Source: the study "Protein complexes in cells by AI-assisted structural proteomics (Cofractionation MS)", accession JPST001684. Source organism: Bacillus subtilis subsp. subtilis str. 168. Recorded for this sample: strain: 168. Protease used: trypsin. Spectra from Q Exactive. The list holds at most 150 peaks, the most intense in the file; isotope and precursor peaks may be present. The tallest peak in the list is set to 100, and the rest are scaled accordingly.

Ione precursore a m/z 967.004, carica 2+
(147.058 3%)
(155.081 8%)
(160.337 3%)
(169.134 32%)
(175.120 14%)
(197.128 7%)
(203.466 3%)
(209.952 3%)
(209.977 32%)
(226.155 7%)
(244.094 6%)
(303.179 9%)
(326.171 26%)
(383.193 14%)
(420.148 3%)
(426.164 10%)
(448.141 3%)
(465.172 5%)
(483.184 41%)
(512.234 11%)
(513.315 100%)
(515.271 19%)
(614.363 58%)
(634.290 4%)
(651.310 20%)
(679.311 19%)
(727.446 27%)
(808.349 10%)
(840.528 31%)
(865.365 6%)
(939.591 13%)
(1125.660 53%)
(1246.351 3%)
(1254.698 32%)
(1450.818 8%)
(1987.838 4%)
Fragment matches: 155.08 a(2); 169.13 int PV-CO; 175.12 y(1); 197.13 int PV; 244.09 int DQ; 303.18 y(2); 326.17 int PVE; 383.19 int GPVE; 426.16 b(4); 465.17 b(5)-H2O; 483.18 b(5); 512.23 int PVEGE; 513.32 y(4); 614.36 y(5); 651.31 a(7); 679.31 b(7); 727.45 y(6); 808.35 b(8); 840.53 y(7); 865.37 b(9); 939.59 y(8); 1125.66 y(10); 1254.70 y(11); 1450.82 y(13)
Candidates:
#1 [Gln->pyro-Glu]-QADQGPVEGEVILTPIQR	99%
Elemental formula: C84H137N23O29; Theoretical neutral mass: 1931.9953 Da; Bond coverage: 12 of 17; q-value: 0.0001; Order not shown by the fragments: Q1-Q4, P6-V7, P15-I16